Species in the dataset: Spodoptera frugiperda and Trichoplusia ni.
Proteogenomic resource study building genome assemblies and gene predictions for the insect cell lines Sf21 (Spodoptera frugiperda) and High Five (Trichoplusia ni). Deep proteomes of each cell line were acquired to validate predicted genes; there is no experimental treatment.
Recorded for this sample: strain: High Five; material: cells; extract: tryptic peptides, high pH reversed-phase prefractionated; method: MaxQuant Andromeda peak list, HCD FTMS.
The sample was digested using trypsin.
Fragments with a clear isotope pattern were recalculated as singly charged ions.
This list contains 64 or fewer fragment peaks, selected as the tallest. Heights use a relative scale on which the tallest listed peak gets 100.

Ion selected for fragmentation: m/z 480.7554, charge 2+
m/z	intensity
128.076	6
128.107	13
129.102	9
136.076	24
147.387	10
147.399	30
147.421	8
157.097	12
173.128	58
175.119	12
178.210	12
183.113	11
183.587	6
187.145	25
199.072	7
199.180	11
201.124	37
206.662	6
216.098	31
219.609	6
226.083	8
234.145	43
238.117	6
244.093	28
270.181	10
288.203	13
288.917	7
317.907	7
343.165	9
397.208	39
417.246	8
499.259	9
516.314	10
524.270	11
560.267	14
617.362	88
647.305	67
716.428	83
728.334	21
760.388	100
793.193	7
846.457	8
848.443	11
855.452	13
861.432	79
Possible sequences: {"VTLSYYSK": "99%"}
Matched intensity: 47%
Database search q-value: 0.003
Organism: Trichoplusia ni
Observed mass: 959.496 Da
Residues whose order the peaks leave open: S7-K8
Assignments: 129.102 = y1-H2O | 136.076 = imm(Y) | 173.128 = a2 | 183.113 = b2-H2O | 201.124 = b2 | 234.145 = y2 | 397.208 = y3 | 560.267 = y4 | 647.305 = y5 | 760.388 = y6 | 861.432 = y7